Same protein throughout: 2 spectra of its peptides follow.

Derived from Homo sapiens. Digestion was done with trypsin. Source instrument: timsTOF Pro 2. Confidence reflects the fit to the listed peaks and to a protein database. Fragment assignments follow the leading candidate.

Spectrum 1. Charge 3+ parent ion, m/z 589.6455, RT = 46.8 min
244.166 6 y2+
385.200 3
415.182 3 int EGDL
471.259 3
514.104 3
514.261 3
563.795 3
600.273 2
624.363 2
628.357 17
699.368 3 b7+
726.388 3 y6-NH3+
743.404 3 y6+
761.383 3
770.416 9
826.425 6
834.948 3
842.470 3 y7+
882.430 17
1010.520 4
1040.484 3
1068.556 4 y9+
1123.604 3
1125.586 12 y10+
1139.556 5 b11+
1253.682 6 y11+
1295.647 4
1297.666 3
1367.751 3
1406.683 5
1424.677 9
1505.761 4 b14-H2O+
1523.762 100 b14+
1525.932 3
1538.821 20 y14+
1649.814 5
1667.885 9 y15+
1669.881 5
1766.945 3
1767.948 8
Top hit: VEGDLKGPEVDIRDPK
Certainty: firm, 99%
Alternatives: nothing close

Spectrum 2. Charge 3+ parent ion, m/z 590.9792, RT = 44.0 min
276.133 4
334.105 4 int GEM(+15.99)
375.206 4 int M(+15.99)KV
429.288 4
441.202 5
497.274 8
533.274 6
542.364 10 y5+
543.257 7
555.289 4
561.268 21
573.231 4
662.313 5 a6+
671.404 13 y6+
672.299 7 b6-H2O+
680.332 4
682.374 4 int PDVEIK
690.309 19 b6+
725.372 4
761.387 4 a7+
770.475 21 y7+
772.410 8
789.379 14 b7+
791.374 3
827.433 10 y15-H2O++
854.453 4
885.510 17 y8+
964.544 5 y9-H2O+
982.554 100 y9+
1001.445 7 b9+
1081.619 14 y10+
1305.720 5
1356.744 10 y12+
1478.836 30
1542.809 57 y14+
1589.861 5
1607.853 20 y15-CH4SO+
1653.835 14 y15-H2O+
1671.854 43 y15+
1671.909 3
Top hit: VEGEM(+15.99)KVPDVEIKGPK
Certainty: firm, 99%
Alternatives: nothing close

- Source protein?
  Neuroblast differentiation-associated protein AHNAK (AHNAK, Q09666).